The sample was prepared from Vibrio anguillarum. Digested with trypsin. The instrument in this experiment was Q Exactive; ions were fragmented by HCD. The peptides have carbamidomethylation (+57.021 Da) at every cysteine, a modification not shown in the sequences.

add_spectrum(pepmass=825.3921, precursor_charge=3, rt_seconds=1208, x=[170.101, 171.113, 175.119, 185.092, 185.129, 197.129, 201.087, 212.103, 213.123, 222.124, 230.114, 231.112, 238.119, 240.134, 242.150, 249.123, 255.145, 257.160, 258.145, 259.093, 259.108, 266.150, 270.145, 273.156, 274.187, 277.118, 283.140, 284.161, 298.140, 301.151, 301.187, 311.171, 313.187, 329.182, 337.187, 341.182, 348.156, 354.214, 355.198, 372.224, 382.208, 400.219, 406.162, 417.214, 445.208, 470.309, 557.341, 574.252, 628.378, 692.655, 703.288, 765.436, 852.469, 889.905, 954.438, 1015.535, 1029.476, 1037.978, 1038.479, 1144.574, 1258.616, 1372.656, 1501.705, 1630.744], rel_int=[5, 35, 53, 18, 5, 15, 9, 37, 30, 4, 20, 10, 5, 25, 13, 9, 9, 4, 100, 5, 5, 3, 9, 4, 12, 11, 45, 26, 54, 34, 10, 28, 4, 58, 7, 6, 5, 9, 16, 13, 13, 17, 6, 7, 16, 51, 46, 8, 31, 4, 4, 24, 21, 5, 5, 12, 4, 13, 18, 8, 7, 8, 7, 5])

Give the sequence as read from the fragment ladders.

The 3+ precursor at m/z 825.3921 corresponds to a neutral mass of 2473.154 Da.

The y series goes from the C-terminus, and its starting value is water plus a proton (19.018):
y1 175.119: +156.101 = R
y2 274.187: +99.068 = V
y4 470.309: +196.122 = maybe P + V; order not shown
y5 557.341: +87.032 = S
y6 628.378: +71.037 = A
y7 765.436: +137.058 = H
y8 852.469: +87.033 = S
y9 1015.535: +163.066 = Y
y10 1144.574: +129.039 = E
y11 1258.616: +114.042 = N
y12 1372.656: +114.040 = N
y13 1501.705: +129.049 = E
y14 1630.744: +129.039 = E
Remaining mass between the last y ion and MH+: 843.42 = an unassigned stretch

b ions in order from the N-terminus, measured from a proton (1.007):
b(n) 258.145: +257.138 = maybe E + K, or R + T; order not shown
b(n) 329.182: +71.037 = A
b(n) 400.219: +71.037 = A

From b 400.219, y 1630.744 and the neutral mass: 444.21 = an unassigned stretch

Sequence with mass gaps: [257.138]AA[444.21]EENNEYSHAS[196.122]VR.

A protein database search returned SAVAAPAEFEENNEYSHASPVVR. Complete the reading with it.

SAV accounts for the 257.138 gap (calc. 257.138).
PAEF accounts for the 444.21 gap (calc. 444.201).
PV accounts for the 196.122 gap (calc. 196.121).
Total: 2473.151 Da calculated, 2473.154 Da from the precursor.

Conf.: 0.99
Annotation: y1+ = 175.12, y2+ = 274.19, y4+ = 470.31, y5+ = 557.34, y6+ = 628.38, y7+ = 765.44, y8+ = 852.47, y9+ = 1015.54, y10+ = 1144.57, y11+ = 1258.62, y12+ = 1372.66, y13+ = 1501.71, y14+ = 1630.74, y18++ = 1037.98, b3+ = 258.15, b4+ = 329.18, b5+ = 400.22, y2-NH3+ = 257.16, b3-H2O+ = 240.13, b4-H2O+ = 311.17, b5-H2O+ = 382.21, a4+ = 301.19, a5+ = 372.22, int(AV) = 171.11, int(SP) = 185.09, int(PV) = 197.13, int(AE) = 201.09, int(AVA) = 242.15, int(EF-CO) = 249.12, int(EE) = 259.09, int(EF-H2O) = 259.11, int(SPV-H2O) = 266.15, int(EF) = 277.12, int(SPV) = 284.16, int(PAE) = 298.14, int(AVAA) = 313.19, int(AEF) = 348.16, int(ASPV) = 355.20, int(EFE) = 406.16, int(PAEF) = 445.21, int(PAEFE) = 574.25, y18++ 13C = 1038.48